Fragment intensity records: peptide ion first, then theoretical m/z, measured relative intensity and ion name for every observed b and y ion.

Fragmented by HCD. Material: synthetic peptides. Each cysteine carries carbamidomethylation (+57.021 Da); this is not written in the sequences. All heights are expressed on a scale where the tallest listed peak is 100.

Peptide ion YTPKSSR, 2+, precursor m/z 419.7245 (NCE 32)
  175.119   14 y1
  239.143   4 y4^2+
  262.151   5 y2
  265.118   8 b2
  287.669   54 y5^2+
  338.193   8 y6^2+
  349.183   38 y3
  477.278   36 y4
  574.331   100 y5
  675.378   4 y6

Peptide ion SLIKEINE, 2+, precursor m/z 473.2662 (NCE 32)
  148.060   66 y1
  201.123   92 b2
  262.103   35 y2
  314.207   14 b3
  373.208   2 y6^2+
  375.187   7 y3
  442.302   9 b4
  504.230   7 y4
  571.345   59 b5
  632.325   64 y5
  684.429   28 b6
  745.409   100 y6
  798.472   11 b7

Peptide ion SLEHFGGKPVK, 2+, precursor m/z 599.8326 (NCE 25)
  147.113   31 y1
  201.123   32 b2
  246.181   3 y2
  330.166   8 b3
  343.234   59 y3
  428.719   2 b8^2+
  435.253   100 y8^2+
  467.225   47 b4
  471.329   4 y4
  477.246   10 b9^2+
  499.775   85 y9^2+
  526.780   47 b10^2+
  528.350   9 y5
  556.317   10 y10^2+
  585.372   73 y6
  614.293   54 b5
  671.315   7 b6
  728.336   6 b7
  732.440   68 y7
  856.431   45 b8
  869.499   38 y8
  953.484   2 b9
  998.542   21 y9
  1052.552   35 b10

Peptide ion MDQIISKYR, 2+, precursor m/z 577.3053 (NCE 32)
  175.119   15 y1
  247.075   15 b2
  333.700   2 y5^2+
  338.182   9 y2
  375.133   58 b3
  390.242   2 y6^2+
  454.272   20 y7^2+
  466.277   9 y3
  488.217   16 b4
  511.785   26 y8^2+
  553.309   62 y4
  601.301   1 b5
  666.393   100 y5
  688.333   1 b6
  779.477   43 y6
  907.536   17 y7
  1022.563   17 y8

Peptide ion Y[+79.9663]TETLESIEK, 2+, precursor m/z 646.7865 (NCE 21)
  147.113   28 y1
  276.155   12 y2
  345.085   59 b2
  476.271   39 y4
  575.175   28 b4
  605.314   80 y5
  688.259   22 b5
  718.398   58 y6
  819.446   83 y7
  948.488   100 y8

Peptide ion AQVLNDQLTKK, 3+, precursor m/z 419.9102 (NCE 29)
  147.113   22 y1
  200.103   94 b2
  275.208   20 y2
  299.171   16 b3
  309.203   3 y5^2+
  366.716   6 y6^2+
  376.255   37 y3
  412.255   2 b4
  423.738   39 y7^2+
  480.280   74 y8^2+
  489.340   27 y4
  529.814   46 y9^2+
  593.843   2 y10^2+
  617.398   21 y5
  732.425   35 y6
  846.468   100 y7
  959.552   25 y8

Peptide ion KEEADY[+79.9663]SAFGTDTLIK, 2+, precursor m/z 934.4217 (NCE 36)
  147.113   100 y1
  258.145   31 b2
  260.197   68 y2
  373.281   14 y3
  387.187   14 b3
  458.225   12 b4
  474.329   56 y4
  573.251   14 b5
  589.356   14 y5
  747.425   42 y7
  894.493   36 y8
  903.313   10 b7
  965.530   15 y9
  974.350   69 b8
  1121.419   53 b9
  1178.440   37 b10
  1295.592   10 y11
  1394.515   12 b12

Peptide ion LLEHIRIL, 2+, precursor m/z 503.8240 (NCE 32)
  132.102   25 y1
  227.175   28 b2
  326.219   66 y5^2+
  381.735   30 b6^2+
  390.740   36 y6^2+
  447.282   27 y7^2+
  514.371   30 y4
  651.430   70 y5
  762.462   13 b6
  780.473   100 y6
  893.557   19 y7

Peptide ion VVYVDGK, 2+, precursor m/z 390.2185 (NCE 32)
  147.113   13 y1
  199.144   29 b2
  204.134   95 y2
  319.161   89 y3
  362.207   3 b3
  418.230   46 y4
  581.293   100 y5
  680.361   24 y6

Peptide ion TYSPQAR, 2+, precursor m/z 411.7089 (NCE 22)
  175.119   1 y1
  236.137   6 y4^2+
  246.156   1 y2
  265.118   29 b2
  279.653   6 y5^2+
  352.150   6 b3
  361.185   1 y6^2+
  374.215   2 y3
  471.267   33 y4
  558.299   100 y5
  721.363   5 y6

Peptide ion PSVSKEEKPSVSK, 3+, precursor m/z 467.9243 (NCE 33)
  147.113   18 y1
  185.092   22 b2
  234.145   23 y2
  259.153   14 y5^2+
  284.160   6 b3
  333.213   4 y3
  371.193   8 b4
  420.245   6 y4
  443.237   9 b8^2+
  499.287   7 b5
  517.298   47 y5
  559.806   31 y10^2+
  609.340   25 y11^2+
  628.330   6 b6
  645.393   8 y6
  652.856   100 y12^2+
  757.373   6 b7
  774.436   9 y7
  885.468   9 b8
  903.478   18 y8
  1118.605   7 y10

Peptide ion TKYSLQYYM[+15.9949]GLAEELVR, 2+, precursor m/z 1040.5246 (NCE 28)
  175.119   50 y1
  230.150   61 b2
  274.187   17 y2
  387.271   20 y3
  393.213   45 b3
  480.245   22 b4
  516.314   35 y4
  593.329   48 b5
  645.357   30 y5
  680.334   5 y11^2+
  716.394   55 y6
  721.388   57 b6
  800.906   6 y13^2+
  884.451   56 b7
  886.499   68 y8
  925.953   27 y15^2+
  990.001   7 y16^2+
  1033.535   55 y9
  1047.515   32 b8
  1194.550   17 b9
  1196.598   96 y10
  1359.661   100 y11
  1364.656   7 b11
  1487.720   55 y12
  1600.804   16 y13
  1687.836   7 y14

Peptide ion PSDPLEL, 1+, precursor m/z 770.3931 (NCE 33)
  185.092   7 b2
  261.145   12 y2
  300.119   100 b3
  374.229   7 y3
  397.172   35 b4
  471.281   87 y4
  510.256   34 b5
  586.308   7 y5
  639.298   47 b6